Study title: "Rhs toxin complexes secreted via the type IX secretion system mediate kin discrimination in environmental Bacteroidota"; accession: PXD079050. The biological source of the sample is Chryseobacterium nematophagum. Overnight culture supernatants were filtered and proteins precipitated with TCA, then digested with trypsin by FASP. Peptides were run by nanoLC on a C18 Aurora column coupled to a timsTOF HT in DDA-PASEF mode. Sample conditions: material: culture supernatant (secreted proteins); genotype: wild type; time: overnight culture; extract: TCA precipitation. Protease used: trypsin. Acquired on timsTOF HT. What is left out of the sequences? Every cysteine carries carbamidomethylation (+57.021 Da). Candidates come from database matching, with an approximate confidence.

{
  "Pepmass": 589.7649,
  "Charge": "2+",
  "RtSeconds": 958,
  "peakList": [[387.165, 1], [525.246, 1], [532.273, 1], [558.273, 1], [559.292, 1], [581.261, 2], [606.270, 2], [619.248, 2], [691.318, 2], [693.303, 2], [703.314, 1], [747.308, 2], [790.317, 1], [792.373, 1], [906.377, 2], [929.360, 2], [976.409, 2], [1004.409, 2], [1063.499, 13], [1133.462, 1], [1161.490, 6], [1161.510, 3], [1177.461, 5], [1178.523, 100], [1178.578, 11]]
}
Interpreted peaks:
y5	691.318
y6	792.373
y8	1063.499
b3	387.165
b5	619.248
b6	747.308
b8	1004.409
a8	976.409
p-17^2+	581.261
p	1178.523
Call: DRDTMQQER
P(correct): 0.90
Modified residues: none; Monoisotopic mass: 1177.5146 Da; Matched intensity: 76%; Source protein: Glycine--tRNA ligase (glyQS, A0A3M7TDB9); Protein positions: 482-490; Organism: Chryseobacterium nematophagum; Observed mass: 1177.515 Da; Residues the ladder does not order: R2-D3, Q7-E8